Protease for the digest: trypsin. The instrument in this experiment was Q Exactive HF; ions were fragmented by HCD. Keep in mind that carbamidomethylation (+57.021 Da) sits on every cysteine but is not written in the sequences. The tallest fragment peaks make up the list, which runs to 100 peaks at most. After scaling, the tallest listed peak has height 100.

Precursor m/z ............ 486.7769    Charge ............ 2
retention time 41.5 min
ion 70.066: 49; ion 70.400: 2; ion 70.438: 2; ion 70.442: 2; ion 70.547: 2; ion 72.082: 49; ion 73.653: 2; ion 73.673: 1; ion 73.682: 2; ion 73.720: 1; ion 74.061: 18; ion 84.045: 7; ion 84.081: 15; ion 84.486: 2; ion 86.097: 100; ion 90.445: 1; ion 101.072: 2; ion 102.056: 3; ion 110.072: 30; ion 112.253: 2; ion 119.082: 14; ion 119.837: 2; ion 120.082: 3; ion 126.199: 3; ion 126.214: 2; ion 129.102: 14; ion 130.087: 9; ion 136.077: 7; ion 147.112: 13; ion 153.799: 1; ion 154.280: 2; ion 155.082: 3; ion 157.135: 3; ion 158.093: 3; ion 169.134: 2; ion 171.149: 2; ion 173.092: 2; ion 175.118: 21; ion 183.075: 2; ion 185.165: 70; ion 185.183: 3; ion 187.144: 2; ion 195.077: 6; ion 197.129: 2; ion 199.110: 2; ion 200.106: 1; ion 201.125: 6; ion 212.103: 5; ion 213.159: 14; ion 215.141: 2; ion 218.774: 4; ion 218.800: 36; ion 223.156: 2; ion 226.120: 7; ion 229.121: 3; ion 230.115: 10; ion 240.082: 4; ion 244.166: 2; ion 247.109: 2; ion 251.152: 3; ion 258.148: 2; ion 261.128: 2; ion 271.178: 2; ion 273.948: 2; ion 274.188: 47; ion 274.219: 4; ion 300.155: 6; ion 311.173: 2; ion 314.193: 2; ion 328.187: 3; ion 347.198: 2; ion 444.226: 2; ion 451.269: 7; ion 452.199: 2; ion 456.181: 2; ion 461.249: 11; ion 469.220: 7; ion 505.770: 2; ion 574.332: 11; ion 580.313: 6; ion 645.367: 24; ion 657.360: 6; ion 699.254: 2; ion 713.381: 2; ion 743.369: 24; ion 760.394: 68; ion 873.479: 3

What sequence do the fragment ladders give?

Converting the precursor at m/z 486.7769 (2+) to neutral mass gives 971.539 Da.

y ladder, starting at 19.018 for water plus a proton, read from the C-terminus:
y1 175.118: +156.100 = R
y ion 461.249: +286.131 = a gap of unknown composition
y ion 574.332: +113.083 = L/I
y ion 645.367: +71.035 = A
y ion 760.394: +115.027 = D
y ion 873.479: +113.085 = L/I
The whole peptide (MH+) lies 99.07 above the last y ion, matching V

b ladder from the N-terminus, baseline proton = 1.007:
b2 213.159: +212.152 = a gap that fits L/I + V (order open)
b3 328.187: +115.028 = D

That gives VLDAL{286.131}R; these steps do not settle the rest. L = Leu or Ile.

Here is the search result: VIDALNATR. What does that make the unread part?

The gap of 286.131 is NAT, calculated 286.128.
The whole peptide comes to 971.540 Da, against 971.539 measured.

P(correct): 99%
Identified fragments:
72.082 → V immonium
74.061 → T immonium
86.097 → L/I immonium
155.082 → AT-H2O internal
158.093 → y1-NH3
173.092 → AT internal
175.118 → y1
185.165 → a2
213.159 → b2
300.155 → IDA internal
328.187 → b3
461.249 → y4
574.332 → y5
645.367 → y6
743.369 → y7-NH3
760.394 → y7
873.479 → y8